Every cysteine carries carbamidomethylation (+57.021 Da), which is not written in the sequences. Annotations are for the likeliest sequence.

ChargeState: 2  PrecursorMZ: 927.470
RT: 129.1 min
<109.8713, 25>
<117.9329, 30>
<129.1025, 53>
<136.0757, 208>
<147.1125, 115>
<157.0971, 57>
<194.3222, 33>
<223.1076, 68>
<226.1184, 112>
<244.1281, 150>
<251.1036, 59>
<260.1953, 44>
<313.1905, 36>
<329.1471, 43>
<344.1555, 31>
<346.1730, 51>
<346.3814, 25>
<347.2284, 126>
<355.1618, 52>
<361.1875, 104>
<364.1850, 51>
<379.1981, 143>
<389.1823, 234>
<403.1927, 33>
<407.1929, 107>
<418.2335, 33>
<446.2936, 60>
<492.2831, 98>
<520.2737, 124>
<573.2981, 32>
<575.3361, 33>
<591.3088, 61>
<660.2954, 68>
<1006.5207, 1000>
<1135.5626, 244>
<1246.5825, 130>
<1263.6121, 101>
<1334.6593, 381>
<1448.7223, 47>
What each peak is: 147.11 is y1; 260.20 is y2; 347.23 is y3; 446.29 is y4; 575.34 is y5; 1006.52 is y9; 1135.56 is y10; 1263.61 is y11; 1334.66 is y12; 157.10 is b2; 244.13 is b3; 407.19 is b4; 520.27 is b5; 591.31 is b6; 1246.58 is y11-17; 226.12 is b3-18; 389.18 is b4-18; 573.30 is b6-18; 129.10 is a2; 379.20 is a4; 492.28 is a5; 223.11 is internal SY-28; 251.10 is internal SY; 329.15 is internal AQE; 346.17 is internal SYI-18; 355.16 is internal QEP; 364.19 is internal SYI; 660.30 is internal PGNYEV; 136.08 is imm(Y)
Possible sequences:
  GVSYIAQEPGNYEVSIK (99%)
PTMs: none
Chemical formula: C83H128N20O28
Calculated monoisotopic mass: 1852.9207 Da
Cleavages seen: 12 of 16
From protein: Filamin-B (FLNB, O75369)
Location: 2249-2265

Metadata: Sampled organism(s): Homo sapiens. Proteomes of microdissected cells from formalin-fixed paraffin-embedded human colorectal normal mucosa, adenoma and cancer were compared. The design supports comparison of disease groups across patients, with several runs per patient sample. The sample: material: colorectal tissue, microdissected cells (FFPE); clinical group: adenoma. Precursor fragmentation: HCD.